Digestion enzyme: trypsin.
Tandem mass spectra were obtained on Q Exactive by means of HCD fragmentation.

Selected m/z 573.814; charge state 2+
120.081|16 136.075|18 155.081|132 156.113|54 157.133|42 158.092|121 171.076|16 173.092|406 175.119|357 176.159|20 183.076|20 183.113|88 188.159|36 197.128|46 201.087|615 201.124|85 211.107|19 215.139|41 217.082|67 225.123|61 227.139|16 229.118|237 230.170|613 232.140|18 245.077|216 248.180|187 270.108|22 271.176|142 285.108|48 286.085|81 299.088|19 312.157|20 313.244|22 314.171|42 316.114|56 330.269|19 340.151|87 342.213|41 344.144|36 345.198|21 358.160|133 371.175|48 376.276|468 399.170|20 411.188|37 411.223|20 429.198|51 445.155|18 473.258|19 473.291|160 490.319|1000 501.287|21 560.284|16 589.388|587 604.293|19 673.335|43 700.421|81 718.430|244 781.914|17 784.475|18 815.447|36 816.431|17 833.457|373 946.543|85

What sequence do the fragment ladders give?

Charge 2+ and m/z 573.814 put the neutral mass of the precursor at 1145.613 Da.

Beginning at water plus a proton (19.018), read the y ions from the C-terminus:
y1 376.276: +357.258 = K(+229.16)
y2 490.319: +114.043 = N
y3 589.388: +99.069 = V
y4 718.430: +129.042 = E
y5 833.457: +115.027 = D
y6 946.543: +113.086 = L/I
Difference between MH+ and the last y ion: 200.08 = a gap (could be A + E, in either order)

The b-ion series, read from the N-terminus, with a start of 1.007 (one proton):
b2 201.087: +200.080 = a gap (could be A + E, in either order)
b3 314.171: +113.084 = L/I
b4 429.198: +115.027 = D

The steps fix (200.080 Da)LDEVNK[TMT6plex], where a mass stands for residues that they leave open. Mass does not tell L from I, so L stands for either.

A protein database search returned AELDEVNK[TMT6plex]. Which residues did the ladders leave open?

200.080 = AE (calculated 200.080)
Peptide mass: 1145.613 Da (calculated).

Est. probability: 99%
Peak assignments:
y(2) 490.32
b(2) 201.09
intact tag 230.17
y(3) 589.39
y(1) 376.28
a(2) 173.09
y(5) 833.46
y(4) 718.43
internal LD 229.12
internal DE 245.08
y(2)-NH3 473.29
internal ELD 358.16
internal ELD-H2O 340.15
y(6) 946.54
internal LD-CO 201.12
y(4)-H2O 700.42
internal DE-CO 217.08
b(4) 429.20
b(3) 314.17
b(4)-H2O 411.19
y(5)-H2O 815.45
internal DEV 344.14
b(2)-H2O 183.08
y(5)-NH3 816.43